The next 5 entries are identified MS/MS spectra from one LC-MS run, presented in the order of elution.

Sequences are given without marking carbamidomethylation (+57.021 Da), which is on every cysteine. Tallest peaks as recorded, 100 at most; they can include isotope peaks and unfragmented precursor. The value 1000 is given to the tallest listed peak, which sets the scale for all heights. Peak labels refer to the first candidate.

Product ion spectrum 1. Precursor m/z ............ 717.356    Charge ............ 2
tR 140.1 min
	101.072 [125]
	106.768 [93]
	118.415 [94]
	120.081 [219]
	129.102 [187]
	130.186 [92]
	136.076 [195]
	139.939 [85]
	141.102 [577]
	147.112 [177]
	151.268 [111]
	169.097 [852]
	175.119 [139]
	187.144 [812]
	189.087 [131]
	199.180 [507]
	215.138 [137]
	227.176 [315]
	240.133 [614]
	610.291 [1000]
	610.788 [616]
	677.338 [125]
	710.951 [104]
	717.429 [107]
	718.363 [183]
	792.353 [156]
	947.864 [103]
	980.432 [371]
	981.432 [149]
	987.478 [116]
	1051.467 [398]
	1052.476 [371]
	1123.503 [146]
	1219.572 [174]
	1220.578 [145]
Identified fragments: 175.119 (y1); 677.338 (y6); 792.353 (y7); 980.432 (y9); 1051.467 (y10); 1219.572 (y12); 610.291 (y12++); 215.138 (b2); 187.144 (a2); 141.102 (int. PA-CO); 169.097 (int. PA); 189.087 (int. ST); 240.133 (int. PAA); 610.788 (y12++ M+1); 981.432 (y9 M+1); 1052.476 (y10 M+1); 1220.578 (y12 M+1)
Top hit: TLPAASTDMGNISR
Certainty: 90%
Other candidates: none
PTMs: none | Protein: Peptidase M20 domain-containing protein 2 (TRIADDRAFT_19407, B3RLE5) | Measured neutral mass: 1432.697 Da

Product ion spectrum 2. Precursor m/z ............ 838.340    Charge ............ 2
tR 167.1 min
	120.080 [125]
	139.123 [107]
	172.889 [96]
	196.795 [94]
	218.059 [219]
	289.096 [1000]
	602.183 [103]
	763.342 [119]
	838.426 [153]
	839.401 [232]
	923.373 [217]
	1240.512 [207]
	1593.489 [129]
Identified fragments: 763.342 (y7); 923.373 (y8); 1240.512 (y11); 218.059 (b2); 289.096 (b3); 120.080 (immonium F)
Top hit: CGAFSMVCESAEEAK
Certainty: 90%
Other candidates: none
PTMs: only the fixed ones | Protein: Aspartate aminotransferase, mitochondrial (TRIADDRAFT_63196, B3RIR4) | Measured neutral mass: 1674.665 Da

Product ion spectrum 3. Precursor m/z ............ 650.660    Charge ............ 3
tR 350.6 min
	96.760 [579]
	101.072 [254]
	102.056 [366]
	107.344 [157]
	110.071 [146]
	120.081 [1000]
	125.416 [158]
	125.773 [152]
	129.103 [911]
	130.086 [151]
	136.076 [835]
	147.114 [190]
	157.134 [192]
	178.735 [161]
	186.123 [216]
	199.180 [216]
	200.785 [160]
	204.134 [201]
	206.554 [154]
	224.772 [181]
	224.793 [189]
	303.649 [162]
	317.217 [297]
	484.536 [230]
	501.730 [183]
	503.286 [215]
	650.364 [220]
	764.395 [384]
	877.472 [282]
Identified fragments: 147.114 (y1); 204.134 (y2); 317.217 (y3); 503.286 (y5); 764.395 (y7); 877.472 (y8); 186.123 (b2); 501.730 (b9++); 129.103 (y1-H2O); 130.086 (y1-NH3); 101.072 (immonium Q); 102.056 (immonium E); 120.081 (immonium F)
Top hit: GKEEGMLQEAINFGEIGK
Certainty: 90%
Other candidates: none
PTMs: none | Protein: enoyl-CoA hydratase (TRIADDRAFT_58079, B3S2M5) | Measured neutral mass: 1948.958 Da

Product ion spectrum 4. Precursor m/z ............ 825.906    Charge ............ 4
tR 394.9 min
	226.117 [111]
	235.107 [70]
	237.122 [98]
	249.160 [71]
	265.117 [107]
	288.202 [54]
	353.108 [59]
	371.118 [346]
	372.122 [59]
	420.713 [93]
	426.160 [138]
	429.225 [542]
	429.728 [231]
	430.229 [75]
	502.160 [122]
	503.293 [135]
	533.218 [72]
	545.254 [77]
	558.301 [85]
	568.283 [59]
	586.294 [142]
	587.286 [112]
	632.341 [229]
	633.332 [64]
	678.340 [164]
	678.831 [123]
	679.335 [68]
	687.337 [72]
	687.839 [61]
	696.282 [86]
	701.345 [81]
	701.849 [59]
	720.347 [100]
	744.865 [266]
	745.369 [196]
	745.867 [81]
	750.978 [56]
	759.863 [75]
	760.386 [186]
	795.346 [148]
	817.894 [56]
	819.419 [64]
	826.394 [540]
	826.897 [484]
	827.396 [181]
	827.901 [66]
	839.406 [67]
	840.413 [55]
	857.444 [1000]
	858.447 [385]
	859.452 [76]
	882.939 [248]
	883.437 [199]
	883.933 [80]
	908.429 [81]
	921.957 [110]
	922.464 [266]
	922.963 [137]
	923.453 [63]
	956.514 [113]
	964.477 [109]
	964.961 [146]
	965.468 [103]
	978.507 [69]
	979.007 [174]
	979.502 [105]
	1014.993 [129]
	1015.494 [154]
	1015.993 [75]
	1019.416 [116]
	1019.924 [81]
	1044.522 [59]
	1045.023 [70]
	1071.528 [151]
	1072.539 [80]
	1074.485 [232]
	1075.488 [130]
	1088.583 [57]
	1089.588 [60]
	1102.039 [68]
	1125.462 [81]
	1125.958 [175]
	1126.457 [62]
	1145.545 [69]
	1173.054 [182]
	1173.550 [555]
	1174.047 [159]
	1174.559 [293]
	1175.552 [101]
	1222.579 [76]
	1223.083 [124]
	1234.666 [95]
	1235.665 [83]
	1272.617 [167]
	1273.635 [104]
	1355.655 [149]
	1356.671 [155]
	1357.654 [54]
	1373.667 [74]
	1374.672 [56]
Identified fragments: 288.202 (y2); 503.293 (y4); 632.341 (y5); 760.386 (y6); 857.444 (y7); 429.225 (y7++); 956.514 (y8); 1071.528 (y9); 701.345 (y12++); 744.865 (y13++); 882.939 (y15++); 964.477 (y16++); 1014.993 (y17++); 235.107 (b2); 586.294 (b5); 1074.485 (b9); 1173.550 (b10); 587.286 (b10++); 1272.617 (b11); 1373.667 (b12); 687.337 (b12++); 1173.054 (b20++); 1222.579 (b21++); 420.713 (y7-NH3++); 817.894 (y14-NH3++); 568.283 (b5-H2O); 1355.655 (b12-H2O); 678.340 (b12-H2O++); 759.863 (b13-H2O++); 558.301 (a5); 226.117 (int. PQ); 237.122 (int. TY-CO); 265.117 (int. TY); 429.728 (y7++ M+1); 430.229 (y7++ M+2); 687.839 (b12++ M+1); 701.849 (y12++ M+1); 745.369 (y13++ M+1); 745.867 (y13++ M+2); 858.447 (y7 M+1); 859.452 (y7 M+2); 883.437 (y15++ M+1); 883.933 (y15++ M+2); 1015.494 (y17++ M+1); 1015.993 (y17++ M+2); 1072.539 (y9 M+1); 1075.488 (b9 M+1); 1174.559 (b10 M+1); 1223.083 (b21++ M+1); 1374.672 (b12 M+1)
Top hit: SFITHPEFDVVTYLYSSDKDVPQETNLR
Certainty: 99%
Other candidates: none
PTMs: none | Protein: Thioredoxin domain-containing protein (TRIADDRAFT_60230, B3S7N1) | Measured neutral mass: 3299.595 Da

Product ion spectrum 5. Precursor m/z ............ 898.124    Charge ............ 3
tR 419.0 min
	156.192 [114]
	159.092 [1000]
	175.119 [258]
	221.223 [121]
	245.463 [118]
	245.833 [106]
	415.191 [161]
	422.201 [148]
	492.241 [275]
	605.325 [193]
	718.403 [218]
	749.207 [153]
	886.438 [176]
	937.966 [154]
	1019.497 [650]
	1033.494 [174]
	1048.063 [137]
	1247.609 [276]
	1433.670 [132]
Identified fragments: 175.119 (y1); 492.241 (y4); 605.325 (y5); 718.403 (y6); 1019.497 (y9); 1247.609 (y11); 1033.494 (b10); 159.092 (immonium W)
Top hit: IGSVGQDTQFLLWDIGEDILTSER
Certainty: 90%
Other candidates: none
PTMs: none | Protein: Uncharacterized protein (TRIADDRAFT_26155, B3S0J2) | Measured neutral mass: 2691.350 Da

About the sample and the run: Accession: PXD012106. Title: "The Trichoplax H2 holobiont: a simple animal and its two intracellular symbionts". Species: Trichoplax sp. H2. For digestion, trypsin was used. The fragmentation method was HCD, and the measurements were made on Q Exactive.